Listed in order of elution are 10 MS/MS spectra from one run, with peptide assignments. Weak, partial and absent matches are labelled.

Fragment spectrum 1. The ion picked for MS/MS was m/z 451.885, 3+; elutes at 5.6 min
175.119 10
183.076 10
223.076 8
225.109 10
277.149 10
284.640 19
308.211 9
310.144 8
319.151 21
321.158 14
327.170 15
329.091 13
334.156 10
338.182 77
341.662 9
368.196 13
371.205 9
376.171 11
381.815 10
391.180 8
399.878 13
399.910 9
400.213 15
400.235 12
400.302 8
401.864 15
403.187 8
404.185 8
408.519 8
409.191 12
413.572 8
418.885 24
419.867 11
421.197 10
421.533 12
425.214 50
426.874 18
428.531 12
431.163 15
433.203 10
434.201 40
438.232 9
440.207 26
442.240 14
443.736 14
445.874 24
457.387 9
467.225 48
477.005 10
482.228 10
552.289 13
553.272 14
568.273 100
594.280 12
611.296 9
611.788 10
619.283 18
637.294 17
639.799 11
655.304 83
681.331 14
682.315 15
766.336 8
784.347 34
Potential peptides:
* QAK(gg)QESTEYR | 99%
PTMs: a diglycine remnant of ubiquitin on K3
Formula: C55H88N18O22
From protein: Vimentin (VIM, P08670)
Assignments: y1 175.12 | b2-NH3 183.08 | y3-H2O 2+ 225.11 | y4 2+ 284.64 | y5-H2O 2+ 319.15 | y2-NH3 321.16 | y2 338.18 | b5-NH3 2+ 341.66 | int K(gg)Q 371.21 | b3-NH3 425.21 | b3 442.24 | y3 467.23 | b4-H2O 552.29 | b4-NH3 553.27 | y4 568.27 | y5-H2O 637.29 | y5 655.30 | b5-H2O 681.33 | b5-NH3 682.32 | y6-H2O 766.34 | y6 784.35

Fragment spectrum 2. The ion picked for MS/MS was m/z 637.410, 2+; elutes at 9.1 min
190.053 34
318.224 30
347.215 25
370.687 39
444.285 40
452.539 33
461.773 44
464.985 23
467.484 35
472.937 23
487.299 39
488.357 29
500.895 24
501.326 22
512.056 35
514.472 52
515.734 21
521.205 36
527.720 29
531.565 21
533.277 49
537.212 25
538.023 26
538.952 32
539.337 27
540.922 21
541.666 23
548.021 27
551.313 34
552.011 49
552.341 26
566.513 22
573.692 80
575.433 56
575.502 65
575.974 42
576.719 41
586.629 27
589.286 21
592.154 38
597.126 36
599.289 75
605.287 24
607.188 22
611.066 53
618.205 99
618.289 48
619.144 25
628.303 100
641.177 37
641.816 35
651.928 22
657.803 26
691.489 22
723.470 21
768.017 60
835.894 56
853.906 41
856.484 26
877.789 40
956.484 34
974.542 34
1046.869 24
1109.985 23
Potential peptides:
* LYKIRLLQAR | 60%
Assignments: y4 487.30

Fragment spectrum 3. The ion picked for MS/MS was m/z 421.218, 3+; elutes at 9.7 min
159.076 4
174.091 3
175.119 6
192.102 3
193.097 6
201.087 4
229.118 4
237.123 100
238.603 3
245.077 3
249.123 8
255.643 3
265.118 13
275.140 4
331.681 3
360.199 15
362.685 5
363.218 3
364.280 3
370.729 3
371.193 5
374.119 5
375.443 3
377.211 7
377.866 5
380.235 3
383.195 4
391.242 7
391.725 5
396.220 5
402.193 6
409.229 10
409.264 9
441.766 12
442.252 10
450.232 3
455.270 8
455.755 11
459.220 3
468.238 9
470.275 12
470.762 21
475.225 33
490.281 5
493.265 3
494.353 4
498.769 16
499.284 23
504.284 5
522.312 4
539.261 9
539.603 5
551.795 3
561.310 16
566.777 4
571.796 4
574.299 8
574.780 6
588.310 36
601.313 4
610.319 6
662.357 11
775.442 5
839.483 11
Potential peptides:
* IDEELTGK(gg)SR | 90%
PTMs: a diglycine remnant of ubiquitin on K8
Formula: C51H88N16O21
From protein: Nuclear pore complex protein Nup85 (NUP85, Q9BW27)
Assignments: y1 175.12 | b2 229.12 | y5 2+ 331.68 | y3 504.28 | y4 561.31 | y9 2+ 574.78 | y5 662.36 | y6 775.44

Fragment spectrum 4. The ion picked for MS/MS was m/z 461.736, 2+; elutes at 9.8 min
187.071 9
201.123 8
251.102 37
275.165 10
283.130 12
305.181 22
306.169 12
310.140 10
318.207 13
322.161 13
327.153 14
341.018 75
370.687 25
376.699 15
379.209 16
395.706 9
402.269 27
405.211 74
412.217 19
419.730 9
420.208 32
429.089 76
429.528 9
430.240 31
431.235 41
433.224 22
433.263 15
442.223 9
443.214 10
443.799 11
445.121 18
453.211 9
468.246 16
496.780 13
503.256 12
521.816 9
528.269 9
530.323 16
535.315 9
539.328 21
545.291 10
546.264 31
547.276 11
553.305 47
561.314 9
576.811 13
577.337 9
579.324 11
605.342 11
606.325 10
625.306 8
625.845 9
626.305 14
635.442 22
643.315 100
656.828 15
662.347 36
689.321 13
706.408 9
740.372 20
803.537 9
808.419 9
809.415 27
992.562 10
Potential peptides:
* (ac)-AFK(gg)DTGK | 99%
PTMs: acetylation on the N-terminus and a diglycine remnant of ubiquitin on K3
Formula: C40H63N11O14
From protein: Small ribosomal subunit protein uS10 (RPS20, P60866)
Assignments: y3 305.18 | y6 2+ 405.21 | y4 420.21 | b3 503.26 | y5 662.35 | y6 809.42

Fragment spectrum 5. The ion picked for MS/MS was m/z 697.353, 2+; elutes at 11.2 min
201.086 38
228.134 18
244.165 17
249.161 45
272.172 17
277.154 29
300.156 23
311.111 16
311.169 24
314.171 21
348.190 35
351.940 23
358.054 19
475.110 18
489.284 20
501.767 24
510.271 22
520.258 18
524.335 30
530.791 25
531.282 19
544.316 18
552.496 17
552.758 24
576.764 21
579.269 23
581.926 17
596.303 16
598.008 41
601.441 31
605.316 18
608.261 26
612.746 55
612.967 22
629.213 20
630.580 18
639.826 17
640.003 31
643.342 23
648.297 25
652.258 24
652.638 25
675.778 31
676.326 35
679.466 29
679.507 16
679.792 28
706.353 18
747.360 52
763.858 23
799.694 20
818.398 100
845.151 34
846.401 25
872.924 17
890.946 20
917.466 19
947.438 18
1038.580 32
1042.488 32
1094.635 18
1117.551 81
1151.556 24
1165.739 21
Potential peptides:
* YLAEVAAGDDK(gg)K | 85%
* YLAEVAAGDDKK(gg) | 15%
PTMs: a diglycine remnant of ubiquitin on K11
Formula: C60H96N16O22
From protein: 14-3-3 protein zeta/delta (YWHAZ, P63104)
Assignments under the best match: a2 249.16 | b2 277.15 | int AEV 300.16 | int LAE 314.17 | b3 348.19 | y5 676.33 | y6 747.36 | y7 818.40 | y8 917.47 | y10 1117.55

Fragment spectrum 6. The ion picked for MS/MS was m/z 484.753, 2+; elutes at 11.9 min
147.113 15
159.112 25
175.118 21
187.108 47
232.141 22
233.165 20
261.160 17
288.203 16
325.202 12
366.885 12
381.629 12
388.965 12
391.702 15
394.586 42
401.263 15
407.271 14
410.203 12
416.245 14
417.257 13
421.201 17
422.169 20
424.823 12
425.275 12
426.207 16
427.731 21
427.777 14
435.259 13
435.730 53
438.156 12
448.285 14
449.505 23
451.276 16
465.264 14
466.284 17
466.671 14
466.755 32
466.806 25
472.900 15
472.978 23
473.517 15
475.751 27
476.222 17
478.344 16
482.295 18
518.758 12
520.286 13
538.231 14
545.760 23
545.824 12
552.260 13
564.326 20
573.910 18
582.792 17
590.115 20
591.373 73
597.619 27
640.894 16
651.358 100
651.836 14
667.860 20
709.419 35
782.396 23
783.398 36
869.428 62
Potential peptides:
* VSMSFK(gg)R | 99%
PTMs: a diglycine remnant of ubiquitin on K6
Formula: C41H69N13O12S
From protein: Lysosomal-associated transmembrane protein 4A (LAPTM4A, Q15012)
Assignments: a2 159.11 | y1 175.12 | b2 187.11 | y5 2+ 391.70 | y2 417.26 | precursor-H2O 2+ 475.75 | y3 564.33 | y4 651.36 | y5 782.40 | y6 869.43

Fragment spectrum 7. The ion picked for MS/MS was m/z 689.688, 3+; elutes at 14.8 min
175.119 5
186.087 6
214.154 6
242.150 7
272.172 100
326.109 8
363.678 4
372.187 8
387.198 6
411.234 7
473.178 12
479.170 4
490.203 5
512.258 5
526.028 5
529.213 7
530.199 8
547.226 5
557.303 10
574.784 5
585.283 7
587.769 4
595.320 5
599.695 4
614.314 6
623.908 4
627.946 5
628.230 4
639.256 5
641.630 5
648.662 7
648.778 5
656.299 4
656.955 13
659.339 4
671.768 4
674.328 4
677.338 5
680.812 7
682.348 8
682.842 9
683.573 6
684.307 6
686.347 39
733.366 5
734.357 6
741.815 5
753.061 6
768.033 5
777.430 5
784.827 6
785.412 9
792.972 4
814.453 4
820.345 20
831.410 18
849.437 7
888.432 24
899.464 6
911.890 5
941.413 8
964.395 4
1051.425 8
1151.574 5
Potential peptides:
* QLEK(gg)ELQGQNVEAVDPR | 99%
PTMs: a diglycine remnant of ubiquitin on K4
Formula: C86H143N27O32
From protein: Ankyrin repeat domain-containing protein 13A (ANKRD13A, Q8IZ07)
Assignments: y1 175.12 | a2 214.15 | b2 242.15 | y2 272.17 | y3 387.20 | b8-NH3 2+ 512.26 | y5 557.30 | b4-H2O 595.32 | int LEK(gg)E 614.31 | b11-H2O 2+ 682.35 | b11-NH3 2+ 682.84 | y6 686.35 | y7 785.41 | y8 899.46 | b9-NH3 1151.57
Probably co-isolated: GGGGNFGPGPGSNFR, charge 2, m/z 689.32; its peaks: b6 490.20 | b7 547.23 | y6 677.34 | y7 734.36 | y8 831.41 | y9 888.43

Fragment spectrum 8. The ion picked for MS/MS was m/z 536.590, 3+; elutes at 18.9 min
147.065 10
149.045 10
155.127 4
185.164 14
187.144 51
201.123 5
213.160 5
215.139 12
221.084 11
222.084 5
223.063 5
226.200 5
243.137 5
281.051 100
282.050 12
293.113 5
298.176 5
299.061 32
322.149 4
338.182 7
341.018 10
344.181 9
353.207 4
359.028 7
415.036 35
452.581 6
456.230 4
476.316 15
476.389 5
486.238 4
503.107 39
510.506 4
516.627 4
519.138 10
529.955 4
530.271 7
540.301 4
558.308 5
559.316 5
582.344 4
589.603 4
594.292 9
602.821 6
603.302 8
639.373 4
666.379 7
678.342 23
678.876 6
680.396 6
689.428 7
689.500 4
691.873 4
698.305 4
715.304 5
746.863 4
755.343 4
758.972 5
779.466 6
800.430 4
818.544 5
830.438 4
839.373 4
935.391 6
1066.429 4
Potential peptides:
* VLSK(gg)MGYDFDYR | 90%
PTMs: a diglycine remnant of ubiquitin on K4
Formula: C72H106N18O22S
From protein: Adenylate cyclase type 9 (ADCY9, O60503)
Assignments: a2 185.16 | b2 213.16 | y2 338.18 | y10 2+ 698.31 | y5 715.30 | y7 935.39 | y8 1066.43

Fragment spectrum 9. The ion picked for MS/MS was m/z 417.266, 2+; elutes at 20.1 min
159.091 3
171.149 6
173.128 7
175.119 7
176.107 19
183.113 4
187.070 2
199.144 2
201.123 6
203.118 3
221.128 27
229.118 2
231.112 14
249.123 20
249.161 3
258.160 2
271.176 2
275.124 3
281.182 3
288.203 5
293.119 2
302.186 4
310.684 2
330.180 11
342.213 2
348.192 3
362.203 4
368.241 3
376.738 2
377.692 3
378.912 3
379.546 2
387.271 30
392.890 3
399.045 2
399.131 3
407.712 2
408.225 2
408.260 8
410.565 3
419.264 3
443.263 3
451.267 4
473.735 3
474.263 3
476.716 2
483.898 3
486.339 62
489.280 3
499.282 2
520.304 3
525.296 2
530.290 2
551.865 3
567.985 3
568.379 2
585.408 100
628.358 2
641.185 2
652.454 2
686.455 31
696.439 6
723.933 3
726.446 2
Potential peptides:
* FTVVVLR | 95%
PTMs: none
Formula: C40H68N10O9
From protein: Cytosolic phospholipase A2 (PLA2G4A, P47712)
Assignments: int VV-CO 171.15 | int TV-CO 173.13 | y1 175.12 | int TV-H2O 183.11 | int VV 199.14 | int TV 201.12 | a2 221.13 | b2-H2O 231.11 | b2 249.12 | y2-NH3 271.18 | y2 288.20 | b3-H2O 330.18 | b3 348.19 | y3 387.27 | precursor-H2O 2+ 408.26 | y4 486.34 | y5-NH3 568.38 | y5 585.41 | y6 686.46

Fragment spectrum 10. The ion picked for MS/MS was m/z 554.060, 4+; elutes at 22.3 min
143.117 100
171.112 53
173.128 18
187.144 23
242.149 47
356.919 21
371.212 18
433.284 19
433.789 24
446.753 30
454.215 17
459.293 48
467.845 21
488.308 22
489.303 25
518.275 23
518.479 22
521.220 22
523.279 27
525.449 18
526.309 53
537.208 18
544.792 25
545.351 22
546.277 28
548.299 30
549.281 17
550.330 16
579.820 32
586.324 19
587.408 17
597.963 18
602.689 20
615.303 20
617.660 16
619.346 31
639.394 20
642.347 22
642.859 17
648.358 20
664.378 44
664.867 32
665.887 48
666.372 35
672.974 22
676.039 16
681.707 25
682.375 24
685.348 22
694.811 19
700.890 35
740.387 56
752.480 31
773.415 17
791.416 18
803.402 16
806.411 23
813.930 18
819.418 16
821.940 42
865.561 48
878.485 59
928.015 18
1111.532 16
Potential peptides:
* GLTSVINQK(gg)LKDDEVAQLK | 85%
* GLTSVINQKLKDDEVAQLK(gg) | 5%
PTMs: a diglycine remnant of ubiquitin on K9
Formula: C95H165N27O33
From protein: L-lactate dehydrogenase B chain (LDHB, P07195)
Assignments under the best match: a2 143.12 | b2 171.11 | y4 459.29 | y9 2+ 523.28 | y13 3+ 548.30 | y10 2+ 579.82 | y17 3+ 681.71 | y11 2+ 700.89 | y13 2+ 821.94 | y14 2+ 878.49 | y15 2+ 928.02

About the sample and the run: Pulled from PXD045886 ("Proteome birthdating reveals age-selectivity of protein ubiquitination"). The biological source of the sample is Homo sapiens. The study develops proteome birthdating, which barcodes proteins by their time of synthesis with NeuCode isotopic lysine labels, to measure turnover and the age distribution of ubiquitinated proteins in human cells. These two runs are vehicle (DMSO) treated replicates. Sample details: treatment: vehicle (DMSO). Peptides were produced with trypsin as the protease. Instrument: Orbitrap Fusion Lumos, HCD.